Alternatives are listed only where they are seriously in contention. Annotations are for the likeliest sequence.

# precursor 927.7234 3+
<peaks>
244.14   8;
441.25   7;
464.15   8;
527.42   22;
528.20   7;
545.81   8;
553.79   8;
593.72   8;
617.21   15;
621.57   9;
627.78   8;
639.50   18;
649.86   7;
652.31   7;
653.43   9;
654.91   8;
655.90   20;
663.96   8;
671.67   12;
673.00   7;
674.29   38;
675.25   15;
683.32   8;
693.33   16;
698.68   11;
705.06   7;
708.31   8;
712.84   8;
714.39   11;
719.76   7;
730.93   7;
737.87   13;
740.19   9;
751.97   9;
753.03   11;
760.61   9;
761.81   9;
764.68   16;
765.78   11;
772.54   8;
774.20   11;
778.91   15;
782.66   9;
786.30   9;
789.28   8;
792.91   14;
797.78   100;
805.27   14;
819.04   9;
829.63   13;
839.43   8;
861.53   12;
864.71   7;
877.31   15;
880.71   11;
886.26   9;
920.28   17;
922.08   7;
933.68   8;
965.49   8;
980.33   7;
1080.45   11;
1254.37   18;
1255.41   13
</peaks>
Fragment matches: 244.14 -> b3, 464.15 -> y4, 627.78 -> y11++, 674.29 -> y6, 675.25 -> y6 13C, 719.76 -> b14-H2O++, 764.68 -> b15++, 792.91 -> b16++, 805.27 -> y7, 1080.45 -> b11-H2O, 1254.37 -> y11, 1255.41 -> y11 13C
Interpretation: GVSMSDGTTDFQETAGDYNMPIDDSK
How sure: tentative
Precursor neutral mass: 2780.148 Da

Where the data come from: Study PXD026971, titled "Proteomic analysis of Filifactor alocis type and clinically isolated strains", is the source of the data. The sample comes from Filifactor alocis. Experimental condition: material: cells; medium: fastidious anaerobe agar; time: 3 days; extract: tryptic digest (PreOmics iST). Proteolytic enzyme: trypsin. For these measurements the instrument was Orbitrap Fusion and fragmentation was done by HCD. Fragment tolerance: 0.5 m/z.